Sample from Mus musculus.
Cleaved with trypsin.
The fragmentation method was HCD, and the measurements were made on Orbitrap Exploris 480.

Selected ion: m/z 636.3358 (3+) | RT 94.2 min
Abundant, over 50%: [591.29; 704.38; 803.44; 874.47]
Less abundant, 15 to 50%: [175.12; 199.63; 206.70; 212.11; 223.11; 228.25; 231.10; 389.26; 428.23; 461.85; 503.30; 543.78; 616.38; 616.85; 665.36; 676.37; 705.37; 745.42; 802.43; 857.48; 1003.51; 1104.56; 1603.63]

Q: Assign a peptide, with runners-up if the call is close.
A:
#1 GRVDYLVTEEEINLTR (almost certain, 99%)

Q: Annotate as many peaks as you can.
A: y(1)+ at 175.12, internal TE at 231.10, y(3)+ at 389.26, b(4)+ at 428.23, y(4)+ at 503.30, y(9)-H2O++ at 543.78, b(5)+ at 591.29, y(5)+ at 616.38, b(6)+ at 704.38, y(6)+ at 745.42, b(7)+ at 803.44, y(7)+ at 874.47, y(8)+ at 1003.51, y(9)+ at 1104.56

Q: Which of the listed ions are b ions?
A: b4, b5, b6 and b7.